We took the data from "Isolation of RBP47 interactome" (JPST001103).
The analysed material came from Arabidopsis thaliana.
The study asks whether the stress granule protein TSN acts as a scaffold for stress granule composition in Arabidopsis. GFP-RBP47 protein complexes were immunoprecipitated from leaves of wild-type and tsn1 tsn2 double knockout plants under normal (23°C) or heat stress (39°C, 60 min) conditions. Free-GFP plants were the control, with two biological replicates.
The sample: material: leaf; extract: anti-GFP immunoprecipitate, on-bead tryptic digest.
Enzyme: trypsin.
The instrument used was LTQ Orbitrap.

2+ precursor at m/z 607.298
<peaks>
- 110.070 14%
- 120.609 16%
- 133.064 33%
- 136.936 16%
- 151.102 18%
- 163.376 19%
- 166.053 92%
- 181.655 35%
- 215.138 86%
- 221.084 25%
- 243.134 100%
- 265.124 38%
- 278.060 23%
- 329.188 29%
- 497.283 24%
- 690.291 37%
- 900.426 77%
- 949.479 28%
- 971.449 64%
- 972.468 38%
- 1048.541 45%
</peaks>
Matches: {"IEAPIHSSNVM[+15.9949]": "99%"}
Mods: oxidation on M11
Calculated mass: 1212.5809 Da
Bonds covered: 5 of 10
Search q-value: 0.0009
Neutral mass: 1212.581 Da
Residues whose order the peaks leave open: I1-E2, P4-I5, H6-N9
Matched peaks: b2 at 243.134; y1 at 166.053; a2 at 215.138; y8 at 900.426; y9 at 971.449; b10 at 1048.541; y2 at 265.124; y6 at 690.291; b9 at 949.479; imm H at 110.070